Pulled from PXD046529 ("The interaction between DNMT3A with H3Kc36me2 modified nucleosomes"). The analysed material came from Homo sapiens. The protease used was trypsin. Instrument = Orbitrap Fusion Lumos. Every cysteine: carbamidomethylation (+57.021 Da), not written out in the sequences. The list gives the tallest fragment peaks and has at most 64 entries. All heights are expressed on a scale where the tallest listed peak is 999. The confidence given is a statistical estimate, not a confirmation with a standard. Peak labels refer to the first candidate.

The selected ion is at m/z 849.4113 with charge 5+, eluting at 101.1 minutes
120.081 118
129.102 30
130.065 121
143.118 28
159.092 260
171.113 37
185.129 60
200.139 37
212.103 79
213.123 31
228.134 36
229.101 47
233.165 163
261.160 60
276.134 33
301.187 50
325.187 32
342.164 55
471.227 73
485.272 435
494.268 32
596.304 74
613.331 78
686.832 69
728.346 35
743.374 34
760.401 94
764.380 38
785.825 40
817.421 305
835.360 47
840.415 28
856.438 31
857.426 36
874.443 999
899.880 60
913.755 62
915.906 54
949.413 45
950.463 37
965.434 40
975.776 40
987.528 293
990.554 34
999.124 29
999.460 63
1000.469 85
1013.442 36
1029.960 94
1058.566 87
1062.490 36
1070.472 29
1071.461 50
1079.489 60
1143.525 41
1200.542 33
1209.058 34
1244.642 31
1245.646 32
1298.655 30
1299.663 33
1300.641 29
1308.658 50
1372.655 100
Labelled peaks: y3 301.187; y5 485.272; y6 613.331; y7 760.401; y8 817.421; y9 874.443; y10 987.528; y10 2+ 494.268; y11 1058.566; y12 1244.642; b2 261.160; b9 1071.461; b26 3+ 1000.469; b27 3+ 1062.490; y1-H2O 129.102; y6-NH3 596.304; y7-NH3 743.374; y9-H2O 856.438; b16-NH3 2+ 899.880; b17-NH3 2+ 949.413; b18-H2O 2+ 1013.442; a2 233.165; internal-AV 171.113; internal-AL 185.129; internal-VQ-CO 200.139; internal-VQ 228.134; internal-FQ 276.134; F immonium 120.081; K(ac) immonium 143.118; W immonium 159.092; y12 M+1 1245.646
Sequence: LFPVCHDSDESDTAK(+42.01)AVEVQNKPM(+15.99)IEWALGGFQPSGPK
Posterior probability: 20%
Other contenders: LFPVCHDSDESDTAKAVEVQNK(+42.01)PM(+15.99)IEWALGGFQPSGPK [10%]; something unlisted [70%]
Positional isomers that this scan does not fully resolve.